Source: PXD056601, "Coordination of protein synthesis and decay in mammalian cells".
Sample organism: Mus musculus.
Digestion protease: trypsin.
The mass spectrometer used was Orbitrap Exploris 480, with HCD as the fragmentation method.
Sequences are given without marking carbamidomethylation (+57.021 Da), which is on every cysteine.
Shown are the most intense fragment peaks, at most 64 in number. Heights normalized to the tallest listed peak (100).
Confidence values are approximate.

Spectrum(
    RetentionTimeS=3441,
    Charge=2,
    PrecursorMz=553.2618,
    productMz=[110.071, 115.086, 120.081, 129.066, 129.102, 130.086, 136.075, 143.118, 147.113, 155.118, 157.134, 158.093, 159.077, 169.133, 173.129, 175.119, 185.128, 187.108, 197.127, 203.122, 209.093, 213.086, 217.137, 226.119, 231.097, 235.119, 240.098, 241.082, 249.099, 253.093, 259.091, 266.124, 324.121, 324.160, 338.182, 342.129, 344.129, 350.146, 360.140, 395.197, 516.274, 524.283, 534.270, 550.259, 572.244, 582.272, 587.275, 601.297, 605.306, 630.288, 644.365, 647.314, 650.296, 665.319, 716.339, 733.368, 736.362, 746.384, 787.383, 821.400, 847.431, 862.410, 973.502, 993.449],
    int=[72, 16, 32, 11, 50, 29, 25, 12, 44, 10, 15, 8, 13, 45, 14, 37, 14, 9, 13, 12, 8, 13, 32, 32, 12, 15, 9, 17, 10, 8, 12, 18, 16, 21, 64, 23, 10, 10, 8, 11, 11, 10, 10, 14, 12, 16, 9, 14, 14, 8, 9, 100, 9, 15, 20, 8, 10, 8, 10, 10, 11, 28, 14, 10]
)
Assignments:
* 136.075 = imm Y
* 158.093 = y(1)-NH3
* 175.119 = y(1)
* 231.097 = a(2)
* 241.082 = b(2)-H2O
* 259.091 = b(2)
* 324.160 = y(5)++
* 338.182 = y(2)
* 342.129 = b(3)-H2O
* 360.140 = b(3)
* 550.259 = y(4)
* 630.288 = y(5)-NH3
* 647.314 = y(5)
* 746.384 = y(6)
* 847.431 = y(7)
Likeliest peptide: EETVPPDYR
Chance of being right: 0.99
Mods: none
Elemental formula: C48H72N12O18
Precursor error: +0.3 ppm
Share of listed intensity explained: 30%
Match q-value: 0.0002
From protein: Calpastatin (Cast, P51125)
Position in protein: 552-560
Measured neutral mass: 1104.509 Da
Order not fixed by the main ion series: P6-D7